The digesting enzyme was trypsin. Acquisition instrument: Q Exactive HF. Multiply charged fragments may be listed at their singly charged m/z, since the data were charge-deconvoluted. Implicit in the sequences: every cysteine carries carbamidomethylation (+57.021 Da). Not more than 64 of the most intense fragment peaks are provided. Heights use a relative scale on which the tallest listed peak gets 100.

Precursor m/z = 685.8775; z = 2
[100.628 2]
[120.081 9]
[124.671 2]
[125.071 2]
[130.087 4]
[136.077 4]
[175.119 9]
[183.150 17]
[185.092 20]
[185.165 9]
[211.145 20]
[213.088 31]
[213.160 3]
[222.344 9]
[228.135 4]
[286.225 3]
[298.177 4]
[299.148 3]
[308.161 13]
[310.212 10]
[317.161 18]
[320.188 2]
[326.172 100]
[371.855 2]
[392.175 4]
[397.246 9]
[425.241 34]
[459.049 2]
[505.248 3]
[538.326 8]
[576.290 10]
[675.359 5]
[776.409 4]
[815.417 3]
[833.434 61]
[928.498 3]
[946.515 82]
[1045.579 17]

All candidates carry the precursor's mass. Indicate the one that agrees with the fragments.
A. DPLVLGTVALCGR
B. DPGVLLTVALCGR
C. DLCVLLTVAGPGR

Option A: DPLVLGTVALCGR. The b and y ions that match come to 12 for A, 7 for B and 2 for C.

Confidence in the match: high
Peak identities: 175.12 is y1, 183.15 is internal PL-CO, 185.09 is a2, 185.17 is internal LV-CO, 211.15 is internal PL, 213.09 is b2, 213.16 is internal LV, 298.18 is a3, 308.16 is b3-H2O, 310.21 is internal PLV, 326.17 is b3, 392.18 is y3, 397.25 is a4, 425.24 is b4, 538.33 is b5, 576.29 is y5, 675.36 is y6, 776.41 is y7, 815.42 is y8-H2O, 833.43 is y8, 928.50 is y9-H2O, 946.52 is y9, 1045.58 is y10